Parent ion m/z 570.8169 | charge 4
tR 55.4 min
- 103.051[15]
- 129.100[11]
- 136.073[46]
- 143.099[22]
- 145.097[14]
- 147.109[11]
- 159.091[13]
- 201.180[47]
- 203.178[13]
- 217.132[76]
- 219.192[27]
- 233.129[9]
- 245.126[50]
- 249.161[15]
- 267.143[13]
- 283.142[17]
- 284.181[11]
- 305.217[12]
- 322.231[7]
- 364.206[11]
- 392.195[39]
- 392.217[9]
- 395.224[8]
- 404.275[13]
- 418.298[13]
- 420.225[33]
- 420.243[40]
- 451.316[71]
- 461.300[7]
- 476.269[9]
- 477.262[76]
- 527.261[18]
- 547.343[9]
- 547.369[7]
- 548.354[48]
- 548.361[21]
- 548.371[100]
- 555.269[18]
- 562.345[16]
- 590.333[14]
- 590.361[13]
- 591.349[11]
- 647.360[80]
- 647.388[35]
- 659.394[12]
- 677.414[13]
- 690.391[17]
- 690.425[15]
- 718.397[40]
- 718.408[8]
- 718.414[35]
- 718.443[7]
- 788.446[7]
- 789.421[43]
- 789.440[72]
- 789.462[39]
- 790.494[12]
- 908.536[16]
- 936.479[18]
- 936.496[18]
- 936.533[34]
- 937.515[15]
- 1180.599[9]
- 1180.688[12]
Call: (+304.21)-DGLGAAFPFFYIEPK(+304.21)
Est. probability: 99%
Modifications: an iTRAQ 8-plex tag on the N-terminus and an iTRAQ 8-plex tag on K15
Share of listed intensity explained: 40%
Bond coverage: 10 of 14
Residues whose order the peaks leave open: L3-G4, P8-Y11
Peaks accounted for: 451.316 -> y1+, 548.371 -> y2+, 677.414 -> y3+, 790.494 -> y4+, 420.243 -> b1+, 477.262 -> b2+, 647.360 -> b4+, 718.408 -> b5+, 789.440 -> b6+, 936.496 -> b7+, 659.394 -> y3-H2O+, 936.533 -> y5-NH3+, 562.345 -> a3+, 392.195 -> FPF internal, 136.073 -> immonium Y

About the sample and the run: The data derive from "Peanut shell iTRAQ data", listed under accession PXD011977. Biological source: Arachis hypogaea. Proteolysis: trypsin. Spectra were acquired on TripleTOF 5600.